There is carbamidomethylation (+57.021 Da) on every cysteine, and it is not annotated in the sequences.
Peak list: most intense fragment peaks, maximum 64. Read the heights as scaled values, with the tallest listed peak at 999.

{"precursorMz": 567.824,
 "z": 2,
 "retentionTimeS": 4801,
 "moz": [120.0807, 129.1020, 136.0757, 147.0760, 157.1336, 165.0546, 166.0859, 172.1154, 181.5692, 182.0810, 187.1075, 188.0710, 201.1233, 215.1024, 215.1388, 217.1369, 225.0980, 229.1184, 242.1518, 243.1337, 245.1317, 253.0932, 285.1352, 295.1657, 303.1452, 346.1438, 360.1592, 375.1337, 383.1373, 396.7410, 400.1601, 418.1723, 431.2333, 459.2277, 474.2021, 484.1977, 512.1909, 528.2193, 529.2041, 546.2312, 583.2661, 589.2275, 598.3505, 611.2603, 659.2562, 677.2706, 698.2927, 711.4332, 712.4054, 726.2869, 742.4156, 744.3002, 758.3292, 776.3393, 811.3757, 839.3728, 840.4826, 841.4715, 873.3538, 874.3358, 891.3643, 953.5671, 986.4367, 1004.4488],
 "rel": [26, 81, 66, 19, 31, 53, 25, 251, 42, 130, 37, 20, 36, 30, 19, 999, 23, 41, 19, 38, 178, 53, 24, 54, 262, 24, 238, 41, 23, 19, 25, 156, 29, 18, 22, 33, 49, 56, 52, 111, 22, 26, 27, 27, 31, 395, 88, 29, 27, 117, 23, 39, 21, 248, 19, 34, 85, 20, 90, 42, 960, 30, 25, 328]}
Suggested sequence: VKELQLELY
Estimated confidence: high, 85%
Could also be: other [very low, 15%]
Chemical formula: C53H87N11O16 | Explained intensity: 7% | Bond coverage: 4 of 8 | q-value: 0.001 | From protein: Chromodomain-helicase-DNA-binding protein 5 (CHD5, Q8TDI0) | Species: Homo sapiens | Stretches of unproven order: V1-Q5
Explained peaks: 136.0757 -> Y immonium | 182.0810 -> y1 | 295.1657 -> y2 | 598.3505 -> b5 | 711.4332 -> b6 | 840.4826 -> b7 | 953.5671 -> b8

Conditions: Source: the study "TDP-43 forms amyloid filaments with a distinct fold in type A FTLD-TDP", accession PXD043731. Material from Homo sapiens was analysed. Enzyme used for proteolysis: chymotrypsin. Mass spectrometer Orbitrap Eclipse, fragmentation HCD.